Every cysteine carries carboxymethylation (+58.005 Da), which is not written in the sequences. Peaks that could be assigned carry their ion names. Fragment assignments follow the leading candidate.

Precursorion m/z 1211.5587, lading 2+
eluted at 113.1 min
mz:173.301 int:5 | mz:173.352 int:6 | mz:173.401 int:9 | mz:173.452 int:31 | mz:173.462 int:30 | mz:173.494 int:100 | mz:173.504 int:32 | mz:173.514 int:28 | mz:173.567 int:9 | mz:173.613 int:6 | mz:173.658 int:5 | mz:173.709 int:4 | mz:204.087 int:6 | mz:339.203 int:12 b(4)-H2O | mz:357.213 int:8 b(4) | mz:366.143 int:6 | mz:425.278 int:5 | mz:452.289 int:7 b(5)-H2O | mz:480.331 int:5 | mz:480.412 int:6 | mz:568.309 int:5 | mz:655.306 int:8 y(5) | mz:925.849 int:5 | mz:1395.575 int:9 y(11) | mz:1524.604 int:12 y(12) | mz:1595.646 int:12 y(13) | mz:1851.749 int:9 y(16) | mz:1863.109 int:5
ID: AALTITGAQAEDEADYFCALYK (confidence 0.90)
Mods: only the fixed ones; Theoretical neutral mass: 2421.1046 Da; Precursor error: -0.7 ppm; Cleavages seen: 6 of 21; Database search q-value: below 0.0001; Neutral mass: 2421.103 Da

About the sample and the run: Biological source: Sus scrofa. The sample: material: vocal fold; treatment: native (not decellularized). Enzyme used for proteolysis: trypsin. Source instrument: Orbitrap Fusion.